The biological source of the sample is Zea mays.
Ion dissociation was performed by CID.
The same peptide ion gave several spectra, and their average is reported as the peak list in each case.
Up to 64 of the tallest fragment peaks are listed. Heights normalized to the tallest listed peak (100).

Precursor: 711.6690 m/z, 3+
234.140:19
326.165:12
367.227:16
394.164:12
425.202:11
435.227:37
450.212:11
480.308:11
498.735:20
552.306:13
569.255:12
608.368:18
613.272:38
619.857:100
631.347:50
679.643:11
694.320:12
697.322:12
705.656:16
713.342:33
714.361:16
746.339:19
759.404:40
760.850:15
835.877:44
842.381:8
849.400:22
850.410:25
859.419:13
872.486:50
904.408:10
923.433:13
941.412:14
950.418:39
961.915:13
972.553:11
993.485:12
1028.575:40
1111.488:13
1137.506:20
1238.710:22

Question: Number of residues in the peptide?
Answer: 18 amino acid residues.

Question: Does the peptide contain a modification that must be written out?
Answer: Modifications to report: none.

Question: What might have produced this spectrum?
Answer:
1) PLDHPADLYDFHVYTDSK [99%]

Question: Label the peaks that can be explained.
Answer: [(234.140, "y2"), (326.165, "b3"), (425.202, "y7²⁺"), (450.212, "y4"), (498.735, "y8²⁺"), (569.255, "b10²⁺"), (613.272, "y5"), (694.320, "y11²⁺"), (705.656, "precursor-H2O³⁺"), (746.339, "b7"), (760.850, "b13²⁺"), (835.877, "y14²⁺"), (842.381, "b14²⁺"), (849.400, "y7"), (859.419, "b8"), (904.408, "y15²⁺"), (941.412, "b16-H2O²⁺"), (950.418, "b16²⁺"), (961.915, "y16²⁺"), (1111.488, "y9"), (1137.506, "b10")]

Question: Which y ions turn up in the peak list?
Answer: y2, y4, y5, y7, y8, y9, y11, y14, y15 and y16.

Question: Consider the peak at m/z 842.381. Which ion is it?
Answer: It is b14²⁺ at m/z 842.381: the first 14 residues (PLDHPADLYDFHVY), charge 2+.

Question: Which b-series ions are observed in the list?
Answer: b3, b7, b8, b10, b13, b14 and b16.